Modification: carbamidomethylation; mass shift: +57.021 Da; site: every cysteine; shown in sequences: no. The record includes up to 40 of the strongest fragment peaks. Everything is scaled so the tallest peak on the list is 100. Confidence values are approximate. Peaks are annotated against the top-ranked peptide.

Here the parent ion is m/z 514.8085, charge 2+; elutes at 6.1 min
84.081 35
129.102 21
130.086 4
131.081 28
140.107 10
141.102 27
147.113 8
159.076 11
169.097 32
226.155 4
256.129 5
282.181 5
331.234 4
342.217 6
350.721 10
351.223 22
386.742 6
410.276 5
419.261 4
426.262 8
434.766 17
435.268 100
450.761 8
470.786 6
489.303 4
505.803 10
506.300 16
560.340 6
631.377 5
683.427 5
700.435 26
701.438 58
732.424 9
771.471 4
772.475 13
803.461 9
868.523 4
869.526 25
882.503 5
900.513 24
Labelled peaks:
y1 147.113
y2 331.234
y4 489.303
y5 560.340
y6 631.377
y7 732.424
y8 803.461
y9 900.513
y9 2+ 450.761
b2 226.155
b9 882.503
y1-H2O 129.102
y1-NH3 130.086
precursor-H2O 2+ 505.803
precursor-NH3 2+ 506.300
immonium K-NH3 84.081
Candidates, best first:
1. KPATAAGTK[+56.0262]K (fairly confident, 90%)
Modified residues: propionylation on K9; Molecular formula: C45H81N13O14; Theoretical neutral mass: 1027.6026 Da; Backbone bonds with an ion: 8 of 9; From protein: Histone H1.3 (H1-3, P16402); Residues: 161-170; Organism: Homo sapiens

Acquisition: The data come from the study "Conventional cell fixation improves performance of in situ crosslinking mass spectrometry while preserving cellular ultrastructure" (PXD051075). Species in the dataset: Escherichia coli and Homo sapiens. Sample conditions: strain: A549; material: cells; treatment: 4% formaldehyde fixation; dose: 1 mM labeling reagent; time: 30 min labeling; medium: Ham's F-12K with 10% FBS. Proteins were subjected to digestion with trypsin. MS instrument: Orbitrap Eclipse | fragmentation: HCD.